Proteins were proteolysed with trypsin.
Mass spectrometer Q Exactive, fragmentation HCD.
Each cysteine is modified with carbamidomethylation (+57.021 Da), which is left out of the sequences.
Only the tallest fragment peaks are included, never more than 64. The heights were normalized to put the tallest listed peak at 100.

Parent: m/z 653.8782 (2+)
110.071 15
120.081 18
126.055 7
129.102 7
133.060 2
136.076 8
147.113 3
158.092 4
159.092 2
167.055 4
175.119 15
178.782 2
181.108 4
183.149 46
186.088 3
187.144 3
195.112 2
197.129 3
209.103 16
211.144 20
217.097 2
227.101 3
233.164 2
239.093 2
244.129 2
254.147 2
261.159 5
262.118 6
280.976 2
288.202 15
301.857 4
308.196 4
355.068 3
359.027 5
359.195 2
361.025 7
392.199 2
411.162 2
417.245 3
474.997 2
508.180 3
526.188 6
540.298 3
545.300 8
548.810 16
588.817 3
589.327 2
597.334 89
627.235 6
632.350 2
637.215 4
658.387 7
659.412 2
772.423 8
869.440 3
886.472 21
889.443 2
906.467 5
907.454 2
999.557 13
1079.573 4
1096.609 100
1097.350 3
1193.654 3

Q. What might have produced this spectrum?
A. LPPLNNIQELR - 99%

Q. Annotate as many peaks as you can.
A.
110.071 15 ?
120.081 18 ?
126.055 7 ?
129.102 7 ?
133.060 2 ?
136.076 8 ?
147.113 3 ?
158.092 4 y1-NH3+
159.092 2 ?
167.055 4 ?
175.119 15 y1+
178.782 2 ?
181.108 4 ?
183.149 46 a2+
186.088 3 ?
187.144 3 ?
195.112 2 internal-PP
197.129 3 ?
209.103 16 ?
211.144 20 b2+
217.097 2 ?
227.101 3 ?
233.164 2 ?
239.093 2 ?
244.129 2 ?
254.147 2 ?
261.159 5 ?
262.118 6 ?
280.976 2 ?
288.202 15 y2+
301.857 4 ?
308.196 4 b3+
355.068 3 ?
359.027 5 ?
359.195 2 ?
361.025 7 ?
392.199 2 ?
411.162 2 ?
417.245 3 y3+
474.997 2 ?
508.180 3 ?
526.188 6 ?
540.298 3 y9-NH3++
545.300 8 y4+
548.810 16 y9++
588.817 3 y10-NH3++
589.327 2 ?
597.334 89 y10++
627.235 6 ?
632.350 2 ?
637.215 4 ?
658.387 7 y5+
659.412 2 ?
772.423 8 y6+
869.440 3 y7-NH3+
886.472 21 y7+
889.443 2 ?
906.467 5 ?
907.454 2 ?
999.557 13 y8+
1079.573 4 y9-NH3+
1096.609 100 y9+
1097.350 3 ?
1193.654 3 y10+

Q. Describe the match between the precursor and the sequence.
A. From the calculated m/z, 653.8775, an error of +1.0 ppm follows.

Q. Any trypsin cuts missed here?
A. No missed sites.